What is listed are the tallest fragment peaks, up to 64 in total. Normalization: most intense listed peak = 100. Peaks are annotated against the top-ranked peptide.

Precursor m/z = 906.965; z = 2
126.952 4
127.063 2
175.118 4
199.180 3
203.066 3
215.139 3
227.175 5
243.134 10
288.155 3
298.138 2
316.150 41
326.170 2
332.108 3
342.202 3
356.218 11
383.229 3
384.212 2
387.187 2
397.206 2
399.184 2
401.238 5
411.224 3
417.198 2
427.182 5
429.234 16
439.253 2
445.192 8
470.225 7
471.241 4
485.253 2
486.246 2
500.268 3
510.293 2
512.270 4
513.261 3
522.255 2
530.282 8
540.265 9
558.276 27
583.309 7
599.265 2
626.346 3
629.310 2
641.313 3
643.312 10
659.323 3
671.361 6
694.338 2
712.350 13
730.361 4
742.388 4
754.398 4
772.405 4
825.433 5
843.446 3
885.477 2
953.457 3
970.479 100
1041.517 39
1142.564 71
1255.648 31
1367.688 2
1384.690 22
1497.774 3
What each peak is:
175.118,y1
485.253,y3
643.312,y5
742.388,y6
970.479,y8
1041.517,y9
1142.564,y10
1255.648,y11
1384.690,y12
1497.774,y13
203.066,b2
316.150,b3
429.234,b4
558.276,b5
671.361,b6
772.405,b7
843.446,b8
953.457,y8-NH3
298.138,b3-H2O
411.224,b4-H2O
540.265,b5-H2O
754.398,b7-H2O
825.433,b8-H2O
288.155,a3
401.238,a4
530.282,a5
199.180,int LL-CO
215.139,int IT
227.175,int LL
243.134,int LE
342.202,int DLL
356.218,int LLE
383.229,int ITAP
471.241,int DLLE
Potential peptides:
  SDLLEITAPMVGTFYR - 99%
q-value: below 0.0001
Order taken from the database: S1-D2, P9-M10, G12-T13, F14-Y15

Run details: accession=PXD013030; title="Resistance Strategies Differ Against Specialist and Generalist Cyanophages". Proteolytic enzyme: trypsin. The fragmentation method was HCD, and the measurements were made on Q Exactive.